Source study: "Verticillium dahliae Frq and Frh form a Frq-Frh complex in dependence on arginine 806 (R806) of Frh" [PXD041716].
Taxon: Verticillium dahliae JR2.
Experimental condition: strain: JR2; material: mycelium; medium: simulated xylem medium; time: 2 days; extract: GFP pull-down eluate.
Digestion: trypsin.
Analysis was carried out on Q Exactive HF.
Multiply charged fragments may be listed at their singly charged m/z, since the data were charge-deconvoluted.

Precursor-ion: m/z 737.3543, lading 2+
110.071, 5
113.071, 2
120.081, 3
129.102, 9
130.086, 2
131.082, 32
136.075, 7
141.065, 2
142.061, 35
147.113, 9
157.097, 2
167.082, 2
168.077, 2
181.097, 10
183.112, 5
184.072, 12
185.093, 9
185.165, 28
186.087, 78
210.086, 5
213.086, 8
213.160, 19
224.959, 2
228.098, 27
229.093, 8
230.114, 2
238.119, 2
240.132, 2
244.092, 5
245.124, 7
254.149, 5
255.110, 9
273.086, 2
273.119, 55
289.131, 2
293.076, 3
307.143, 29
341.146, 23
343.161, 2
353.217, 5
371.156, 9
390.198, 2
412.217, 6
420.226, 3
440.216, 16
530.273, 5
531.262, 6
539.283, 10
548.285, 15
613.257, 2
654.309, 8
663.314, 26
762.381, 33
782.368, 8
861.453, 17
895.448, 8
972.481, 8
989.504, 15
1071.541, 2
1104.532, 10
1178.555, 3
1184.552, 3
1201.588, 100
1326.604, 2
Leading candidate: [+57.0215]-TNPDQVVDQIC[+57.0215]K (likely, 70%)
Ion assignments:
y1	147.11
y2	307.14
y3	420.23
y4	548.29
y5	663.31
y6	762.38
y7	861.45
y8	989.50
y9	1104.53
y10	1201.59
b2	273.12
b5	613.26
y1-H2O	129.10
y1-NH3	130.09
y2-H2O	289.13
y4-H2O	530.27
y4-NH3	531.26
y8-NH3	972.48
y10-NH3	1184.55
b2-H2O	255.11
a1	131.08
a2	245.12
internal PD-CO	185.09
internal PD	213.09
internal DQ	244.09
internal PDQ	341.15
internal DQV	343.16
internal PDQV	440.22
internal PDQVV	539.28
internal PDQVVD	654.31